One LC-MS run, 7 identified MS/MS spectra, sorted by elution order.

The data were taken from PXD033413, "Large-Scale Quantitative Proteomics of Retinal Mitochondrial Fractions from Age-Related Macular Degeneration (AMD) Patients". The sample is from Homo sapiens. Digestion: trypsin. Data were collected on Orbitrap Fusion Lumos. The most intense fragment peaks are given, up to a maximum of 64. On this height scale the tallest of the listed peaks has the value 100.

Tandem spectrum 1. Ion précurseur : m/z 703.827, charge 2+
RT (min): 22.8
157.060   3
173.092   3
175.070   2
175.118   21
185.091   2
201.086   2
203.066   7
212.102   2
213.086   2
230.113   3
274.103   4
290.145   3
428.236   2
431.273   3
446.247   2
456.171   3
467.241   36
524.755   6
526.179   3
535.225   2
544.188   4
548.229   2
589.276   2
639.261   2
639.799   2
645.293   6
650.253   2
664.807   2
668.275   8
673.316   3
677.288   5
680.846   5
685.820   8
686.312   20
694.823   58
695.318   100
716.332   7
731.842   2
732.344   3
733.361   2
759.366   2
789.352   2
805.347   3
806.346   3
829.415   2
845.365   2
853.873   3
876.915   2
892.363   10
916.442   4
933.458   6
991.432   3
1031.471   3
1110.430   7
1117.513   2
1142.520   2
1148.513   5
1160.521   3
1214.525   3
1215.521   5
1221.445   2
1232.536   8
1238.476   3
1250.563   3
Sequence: QTEDSLASERDR
Confidence: 0.99
Matched intensity: 68%
Assignments:
* 175.070 = int(DS-CO)
* 175.118 = y1
* 203.066 = int(DS)
* 212.102 = b2-H2O
* 213.086 = b2-NH3
* 230.113 = b2
* 290.145 = y2
* 428.236 = y3-H2O
* 446.247 = y3
* 456.171 = b4-H2O
* 467.241 = y8^2+
* 524.755 = y9^2+
* 544.188 = b5-NH3
* 589.276 = y10^2+
* 639.799 = y11^2+
* 645.293 = y5-NH3
* 694.823 = p-H2O^2+
* 695.318 = p-NH3^2+
* 716.332 = y6-NH3
* 733.361 = y6
* 829.415 = y7-NH3
* 916.442 = y8-NH3
* 1031.471 = y9-NH3
* 1117.513 = b10
* 1160.521 = y10-NH3
* 1214.525 = b11-H2O
* 1215.521 = b11-NH3
* 1232.536 = b11
Likely also present: APQGC(+57.02)SGVDEC(+57.02)AR [z=2] - y4 535.225, y5 650.253, y7 806.346, y10 1110.430

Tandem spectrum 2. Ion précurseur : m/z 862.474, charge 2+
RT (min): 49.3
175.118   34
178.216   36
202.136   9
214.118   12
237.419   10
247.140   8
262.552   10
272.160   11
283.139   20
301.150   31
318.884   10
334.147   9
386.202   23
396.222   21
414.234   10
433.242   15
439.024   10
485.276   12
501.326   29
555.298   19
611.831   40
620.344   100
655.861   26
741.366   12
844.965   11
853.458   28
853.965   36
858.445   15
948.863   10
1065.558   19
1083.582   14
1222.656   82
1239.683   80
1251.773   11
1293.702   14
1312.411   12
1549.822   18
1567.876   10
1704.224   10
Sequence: VNSLAPGPISGTEGLRR
Confidence: 0.90
Matched intensity: 72%
Assignments:
* 175.118 = y1
* 214.118 = b2
* 272.160 = int(SLA)
* 283.139 = b3-H2O
* 301.150 = b3
* 386.202 = int(NSLA)
* 396.222 = b4-H2O
* 414.234 = b4
* 485.276 = b5
* 501.326 = y4
* 611.831 = y12-NH3^2+
* 620.344 = y12^2+
* 655.861 = y13^2+
* 853.458 = p-H2O^2+
* 853.965 = p-NH3^2+
* 858.445 = y8-NH3
* 1222.656 = y12-NH3
* 1239.683 = y12
* 1293.702 = y13-NH3
* 1549.822 = b16

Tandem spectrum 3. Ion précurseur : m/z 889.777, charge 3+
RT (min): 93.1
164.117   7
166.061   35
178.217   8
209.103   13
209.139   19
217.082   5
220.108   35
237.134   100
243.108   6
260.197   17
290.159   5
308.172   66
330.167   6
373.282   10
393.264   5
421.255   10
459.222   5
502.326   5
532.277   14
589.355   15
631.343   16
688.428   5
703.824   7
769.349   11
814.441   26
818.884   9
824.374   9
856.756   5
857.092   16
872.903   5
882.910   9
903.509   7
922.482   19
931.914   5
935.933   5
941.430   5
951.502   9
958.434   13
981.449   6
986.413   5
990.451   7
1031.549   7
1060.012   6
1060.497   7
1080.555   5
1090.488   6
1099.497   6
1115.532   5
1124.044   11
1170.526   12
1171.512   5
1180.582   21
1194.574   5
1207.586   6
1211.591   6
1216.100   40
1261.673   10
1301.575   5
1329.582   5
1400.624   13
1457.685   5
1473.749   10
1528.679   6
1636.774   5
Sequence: VHAIQC(+57.02)DVRDPDMVQNTVSELIK
Confidence: 0.99
Matched intensity: 64%
Assignments:
* 209.103 = int(HA)
* 209.139 = a2
* 217.082 = int(SE)
* 237.134 = b2
* 243.108 = int(QN)
* 260.197 = y2
* 290.159 = b3-H2O
* 308.172 = b3
* 330.167 = int(SEL)
* 373.282 = y3
* 421.255 = b4
* 502.326 = y4
* 589.355 = y5
* 631.343 = y11^2+
* 688.428 = y6
* 703.824 = b12^2+
* 769.349 = b13^2+
* 818.884 = b14^2+
* 824.374 = b7
* 856.756 = y22^3+
* 882.910 = b15^2+
* 903.509 = y8
* 922.482 = y16^2+
* 981.449 = b17-H2O^2+
* 990.451 = b17^2+
* 1060.012 = y18^2+
* 1115.532 = y19-NH3^2+
* 1124.044 = y19^2+
* 1180.582 = y20^2+
* 1194.574 = b10
* 1207.586 = y21-NH3^2+
* 1216.100 = y21^2+
* 1261.673 = y11
* 1473.749 = y13
* 1636.774 = b14

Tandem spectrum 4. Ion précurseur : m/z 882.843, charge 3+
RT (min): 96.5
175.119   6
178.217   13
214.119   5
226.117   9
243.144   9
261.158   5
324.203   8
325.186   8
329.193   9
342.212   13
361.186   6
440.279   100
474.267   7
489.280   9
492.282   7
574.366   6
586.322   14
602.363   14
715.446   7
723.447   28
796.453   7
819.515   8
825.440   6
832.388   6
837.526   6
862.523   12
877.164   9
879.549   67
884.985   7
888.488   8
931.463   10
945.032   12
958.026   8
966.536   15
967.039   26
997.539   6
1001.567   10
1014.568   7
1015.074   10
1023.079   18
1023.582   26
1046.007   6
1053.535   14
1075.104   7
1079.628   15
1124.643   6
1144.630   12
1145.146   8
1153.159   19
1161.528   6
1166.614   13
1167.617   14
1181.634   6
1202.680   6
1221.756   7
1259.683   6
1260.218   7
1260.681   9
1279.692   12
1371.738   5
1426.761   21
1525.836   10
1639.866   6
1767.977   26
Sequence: KNVFIIGATNRPDIIDPAILRPGR
Confidence: 0.90
Matched intensity: 64%
Assignments:
* 175.119 = y1
* 214.119 = int(NV)
* 226.117 = b2-NH3
* 243.144 = b2
* 261.158 = int(FI)
* 324.203 = b3-H2O
* 325.186 = b3-NH3
* 329.193 = y3
* 342.212 = b3
* 361.186 = int(NVF)
* 440.279 = y8^2+
* 474.267 = int(NVFI)
* 489.280 = b4
* 574.366 = a5
* 602.363 = b5
* 715.446 = b6
* 862.523 = y8-NH3
* 877.164 = p-NH3^3+
* 879.549 = y8
* 958.026 = y18-NH3^2+
* 966.536 = y18^2+
* 967.039 = y18^2+ 13C
* 1014.568 = y19-NH3^2+
* 1015.074 = y19-NH3^2+ 13C
* 1023.079 = y19^2+
* 1023.582 = y19^2+ 13C
* 1079.628 = y20^2+
* 1144.630 = y21-NH3^2+
* 1153.159 = y21^2+
* 1202.680 = y22^2+
* 1426.761 = b13
* 1767.977 = b16

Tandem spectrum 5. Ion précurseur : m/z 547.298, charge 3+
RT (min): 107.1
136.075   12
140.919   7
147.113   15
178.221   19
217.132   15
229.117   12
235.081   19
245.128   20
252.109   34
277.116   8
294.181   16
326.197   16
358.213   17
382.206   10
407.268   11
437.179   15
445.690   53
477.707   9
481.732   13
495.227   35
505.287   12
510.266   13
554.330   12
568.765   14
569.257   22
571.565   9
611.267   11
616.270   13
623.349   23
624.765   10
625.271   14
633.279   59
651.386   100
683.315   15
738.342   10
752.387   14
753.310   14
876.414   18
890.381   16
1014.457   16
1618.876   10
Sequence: VKDTFNGNLPFLFK
Confidence: 0.90
Matched intensity: 28%
Assignments:
* 147.113 = y1
* 294.181 = y2
* 326.197 = y5^2+
* 358.213 = int(LPF)
* 382.206 = int(GNLP)
* 407.268 = y3
* 554.330 = y4
* 651.386 = y5
* 876.414 = b8

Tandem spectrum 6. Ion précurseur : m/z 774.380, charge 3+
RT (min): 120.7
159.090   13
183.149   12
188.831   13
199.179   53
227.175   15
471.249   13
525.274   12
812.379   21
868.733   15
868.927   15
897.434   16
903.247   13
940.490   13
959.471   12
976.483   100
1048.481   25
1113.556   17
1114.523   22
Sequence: LIDWGLAEFYHPAQEYNVR
Confidence: 0.90
Matched intensity: 58%
Assignments:
* 159.090 = imm(W)
* 199.179 = a2
* 227.175 = b2
* 812.379 = y13^2+
* 868.927 = y14^2+
* 897.434 = y15^2+
* 976.483 = y8

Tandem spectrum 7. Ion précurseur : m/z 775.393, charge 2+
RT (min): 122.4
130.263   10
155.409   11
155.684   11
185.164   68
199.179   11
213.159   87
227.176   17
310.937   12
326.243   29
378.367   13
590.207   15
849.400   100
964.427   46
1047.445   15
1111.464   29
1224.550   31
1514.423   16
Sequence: VIILM(+15.99)DPFDDDLK
Confidence: 0.90
Matched intensity: 83%
Assignments:
* 185.164 = a2
* 199.179 = int(II-CO)
* 213.159 = b2
* 227.176 = int(II)
* 326.243 = b3
* 590.207 = int(PFDDD)
* 849.400 = y7
* 964.427 = y8
* 1111.464 = y9
* 1224.550 = y10